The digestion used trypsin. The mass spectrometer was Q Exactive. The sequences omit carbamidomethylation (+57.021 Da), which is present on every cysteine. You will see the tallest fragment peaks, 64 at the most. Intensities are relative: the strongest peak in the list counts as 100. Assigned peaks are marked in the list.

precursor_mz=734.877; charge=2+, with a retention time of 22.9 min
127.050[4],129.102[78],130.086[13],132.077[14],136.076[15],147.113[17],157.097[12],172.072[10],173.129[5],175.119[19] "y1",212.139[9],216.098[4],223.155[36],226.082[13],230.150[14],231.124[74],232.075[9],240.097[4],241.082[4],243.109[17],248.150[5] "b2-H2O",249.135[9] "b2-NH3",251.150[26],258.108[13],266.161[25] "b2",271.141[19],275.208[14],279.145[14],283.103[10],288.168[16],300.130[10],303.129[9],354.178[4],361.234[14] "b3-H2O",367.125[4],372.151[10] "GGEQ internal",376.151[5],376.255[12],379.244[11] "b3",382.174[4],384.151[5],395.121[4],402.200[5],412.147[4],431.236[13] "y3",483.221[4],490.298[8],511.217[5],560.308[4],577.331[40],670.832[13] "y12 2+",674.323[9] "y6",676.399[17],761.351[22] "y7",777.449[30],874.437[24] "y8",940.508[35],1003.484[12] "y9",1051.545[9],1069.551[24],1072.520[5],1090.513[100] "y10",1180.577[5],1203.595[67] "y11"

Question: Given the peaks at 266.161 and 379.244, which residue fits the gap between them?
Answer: Measured gap 113.083 versus residue mass 113.084: a match to leucine or isoleucine (L/I).

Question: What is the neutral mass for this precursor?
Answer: 1467.739 Da, where the mass equals 2 times (m/z − 1.00728).

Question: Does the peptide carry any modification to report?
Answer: None to report.

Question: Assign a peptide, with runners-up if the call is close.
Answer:
  KHISELSGGEQQR (99%)

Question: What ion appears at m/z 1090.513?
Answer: m/z 1090.513 is assigned as y10, that is, the last 10 residues (SELSGGEQQR), charge 1+.